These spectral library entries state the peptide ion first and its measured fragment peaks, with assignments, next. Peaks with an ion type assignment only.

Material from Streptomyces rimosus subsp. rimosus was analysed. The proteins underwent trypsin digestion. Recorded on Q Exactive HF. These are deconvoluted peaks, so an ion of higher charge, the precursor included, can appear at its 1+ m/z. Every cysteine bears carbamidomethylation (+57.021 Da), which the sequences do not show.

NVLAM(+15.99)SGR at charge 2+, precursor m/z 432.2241
72.08 290 Imm-V
86.10 999 Imm-L/I
112.09 59 Imm-R-NH3
158.09 72 y1-NH3
175.12 393 y1
186.12 256 a2
214.12 72 b2
319.17 33 y3
473.25 43 y5-CH4SO
537.25 50 y5
586.33 153 y6-CH4SO
650.33 65 y6
Est. probability: 95%

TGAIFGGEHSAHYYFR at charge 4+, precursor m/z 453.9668
131.08 270 a2
136.08 402 Imm-Y
158.09 102 y1-NH3
159.08 539 b2
175.12 468 y1
230.11 200 b3
242.15 102 internal-GAI
322.19 125 y2
381.15 79 internal-GGEH
485.25 262 y3
648.31 417 y4
785.37 330 y5
856.41 395 y6
943.44 764 y7
1062.49 198 y8-H2O
1080.50 518 y8
1266.57 155 y10
1305.58 222 y11-H2O
1323.59 930 y11
1452.65 113 y12-H2O
1470.66 999 y12
Est. probability: 99%

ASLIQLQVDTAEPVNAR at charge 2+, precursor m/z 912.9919
175.12 114 y1
199.18 78 internal-LI-CO
201.12 49 internal-SL
214.15 48 internal-IQ-CO
227.18 52 internal-LI
242.15 261 internal-IQ
246.16 59 y2
254.15 667 b3-H2O
272.16 410 b3
355.23 123 internal-LIQ
357.25 167 a4
360.20 78 y3
370.21 86 internal-QLQ
382.21 70 internal-PVNA
385.25 241 b4
469.28 50 internal-QLQV
495.29 89 b5-H2O
496.28 92 b5-NH3
513.30 180 b5
539.29 108 y5-NH3
556.32 955 y5
626.39 113 b6
685.36 240 y6
756.40 235 y7
857.45 598 y8
972.48 926 y9
1071.54 883 y10
1181.59 97 y11-H2O
1182.58 247 y11-NH3
1199.60 999 y11
1312.69 898 y12
1422.73 81 y13-H2O
1423.72 261 y13-NH3
1440.74 552 y13
1553.84 59 y14
Est. probability: 99%